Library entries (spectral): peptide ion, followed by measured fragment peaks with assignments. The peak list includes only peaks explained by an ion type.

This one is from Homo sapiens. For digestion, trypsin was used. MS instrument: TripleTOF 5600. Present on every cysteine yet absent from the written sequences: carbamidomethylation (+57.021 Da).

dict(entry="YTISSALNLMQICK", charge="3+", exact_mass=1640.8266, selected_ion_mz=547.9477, ms2={86.096: (67, "imm(L/I)"), 147.113: (23, "y1"), 265.116: (23, "b2"), 307.147: (49, "y2"), 531.262: (38, "y4-NH3"), 605.301: (28, "b6-H2O"), 679.322: (100, "y5"), 906.443: (31, "y7"), 1019.542: (14, "y8"), 1222.606: (9, "b11")})
Certainty: near certain, 99%

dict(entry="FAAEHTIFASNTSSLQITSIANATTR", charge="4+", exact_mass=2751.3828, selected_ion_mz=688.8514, ms2={86.097: (29, "imm(L/I)"), 120.082: (21, "imm(F)"), 175.122: (11, "y1"), 377.218: (19, "y3"), 562.304: (48, "y5"), 633.331: (100, "y6"), 657.311: (18, "b6"), 723.834: (11, "b14-H2O++"), 746.407: (30, "y7"), 752.383: (17, "b7-H2O"), 770.384: (24, "b7"), 833.440: (51, "y8"), 917.451: (21, "b8"), 917.479: (15, "y9-NH3"), 934.492: (22, "y9"), 988.485: (26, "b9"), 1047.595: (21, "y10"), 1075.539: (17, "b10")})
Certainty: near certain, 99%